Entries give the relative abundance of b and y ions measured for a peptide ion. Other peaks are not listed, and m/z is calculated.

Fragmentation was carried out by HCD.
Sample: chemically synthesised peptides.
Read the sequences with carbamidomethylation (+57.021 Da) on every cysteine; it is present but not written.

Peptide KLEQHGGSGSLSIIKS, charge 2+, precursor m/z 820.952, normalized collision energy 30
234.1448  81% [y2]
242.1863  43% [b2]
347.2289  30% [y3]
371.2289  7% [b3]
460.3130  4% [y4]
491.2411  11% [b10²⁺]
499.2875  6% [b4]
547.3450  7% [y5]
547.7831  19% [b11²⁺]
571.8118  4% [y12²⁺]
591.2991  100% [b12²⁺]
636.3464  24% [b5]
647.8411  61% [b13²⁺]
693.3679  6% [b6]
700.3624  13% [y14²⁺]
704.3832  43% [b14²⁺]
750.3893  4% [b7]
756.9045  11% [y15²⁺]
768.4307  15% [b15²⁺]
837.4213  4% [b8]
894.4428  2% [b9]
948.5360  6% [y10]
981.4749  6% [b10]
1005.5575  20% [y11]
1094.5588  9% [b11]
1142.6165  15% [y12]
1181.5909  20% [b12]
1270.6750  4% [y13]
1294.6750  33% [b13]
1399.7175  2% [y14]
1407.7590  28% [b14]

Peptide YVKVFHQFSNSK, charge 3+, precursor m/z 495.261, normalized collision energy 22
147.1128  2% [y1]
234.1448  1% [y2]
263.1390  15% [b2]
355.6770  6% [y6²⁺]
387.7185  9% [b6²⁺]
424.2065  4% [y7²⁺]
435.2198  4% [y4]
451.7478  13% [b7²⁺]
497.7407  6% [y8²⁺]
525.2820  1% [b8²⁺]
547.2749  13% [y9²⁺]
582.2882  13% [y5]
611.3224  100% [y10²⁺]
625.8195  2% [b10²⁺]
660.8566  16% [y11²⁺]
669.3355  3% [b11²⁺]
710.3468  9% [y6]
774.4297  7% [b6]

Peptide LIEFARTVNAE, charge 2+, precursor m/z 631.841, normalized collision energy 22
148.0604  18% [y1]
219.0975  38% [y2]
227.1754  100% [b2]
333.1405  28% [y3]
356.2180  30% [b3]
432.2089  3% [y4]
465.7740  2% [b8²⁺]
503.2864  5% [b4]
518.7565  11% [y9²⁺]
522.7955  16% [b9²⁺]
533.2566  3% [y5]
558.3140  21% [b10²⁺]
574.3235  3% [b5]
575.2986  5% [y10²⁺]
689.3577  8% [y6]
730.4246  4% [b6]
760.3948  12% [y7]
831.4723  3% [b7]
907.4632  22% [y8]
930.5407  17% [b8]
1036.5059  59% [y9]
1044.5836  13% [b9]
1115.6207  5% [b10]
1149.5898  2% [y10]

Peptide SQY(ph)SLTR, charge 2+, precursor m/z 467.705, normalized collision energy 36
175.1190  51% [y1]
216.0979  30% [b2]
276.1666  46% [y2]
389.2507  26% [y3]
459.1275  5% [b3]
476.2827  76% [y4]
719.3124  100% [y5]
847.3710  1% [y6]

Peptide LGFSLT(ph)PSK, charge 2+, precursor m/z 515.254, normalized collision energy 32
147.1128  23% [y1]
171.1128  33% [b2]
234.1448  6% [y2]
331.1976  56% [y3]
430.2017  14% [y7²⁺]
625.2957  20% [y5]
712.3277  59% [y6]
859.3961  27% [y7]
916.4176  100% [y8]

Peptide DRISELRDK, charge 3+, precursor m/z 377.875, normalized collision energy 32
136.5713  1% [b2²⁺]
147.1128  20% [y1]
236.6293  6% [b4²⁺]
262.1397  11% [y2]
266.1661  64% [y4²⁺]
272.1353  100% [b2]
330.6874  2% [y5²⁺]
374.2034  9% [y6²⁺]
385.2194  60% [b3]
418.2408  36% [y3]
430.7455  3% [y7²⁺]
435.7432  38% [b7²⁺]
472.2514  55% [b4]
493.2567  47% [b8²⁺]
531.3250  47% [y4]
601.2940  69% [b5]
660.3675  16% [y5]
714.3781  10% [b6]
747.3995  17% [y6]